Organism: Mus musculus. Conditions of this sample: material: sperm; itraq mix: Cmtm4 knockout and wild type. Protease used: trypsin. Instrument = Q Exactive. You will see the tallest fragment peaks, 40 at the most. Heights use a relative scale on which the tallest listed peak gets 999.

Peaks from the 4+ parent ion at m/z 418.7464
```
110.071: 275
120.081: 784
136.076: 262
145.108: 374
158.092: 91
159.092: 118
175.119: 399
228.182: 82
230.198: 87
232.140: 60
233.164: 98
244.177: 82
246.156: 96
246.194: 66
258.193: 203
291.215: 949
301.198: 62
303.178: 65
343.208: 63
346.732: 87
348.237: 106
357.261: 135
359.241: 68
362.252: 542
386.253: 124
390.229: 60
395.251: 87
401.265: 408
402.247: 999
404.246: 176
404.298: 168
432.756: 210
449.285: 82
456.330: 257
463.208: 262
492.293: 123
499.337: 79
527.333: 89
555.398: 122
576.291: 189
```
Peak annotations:
* 291.215 = y(1)
* 120.081 = immonium F
* 362.252 = y(2)
* 145.108 = whole tag
* 110.071 = immonium H
* 456.330 = b(3)
* 432.756 = b(7)^2
* 404.246 = b(6)^2
* 357.261 = b(2)
* 555.398 = b(4)
* 346.732 = b(5)^2
* 244.177 = b(1)
* 449.285 = internal LVVH
Best hit: (itraq4)-VLVVHDGFEGLAK(itraq4) 99%
Modifications: an iTRAQ 4-plex tag on the N-terminus and an iTRAQ 4-plex tag on K13 | Calculated monoisotopic mass: 1670.9599 Da | Share of listed intensity explained: 47% | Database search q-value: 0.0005 | From protein: ATP-dependent 6-phosphofructokinase, muscle type (Pfkm, P47857) | Taxon: Mus musculus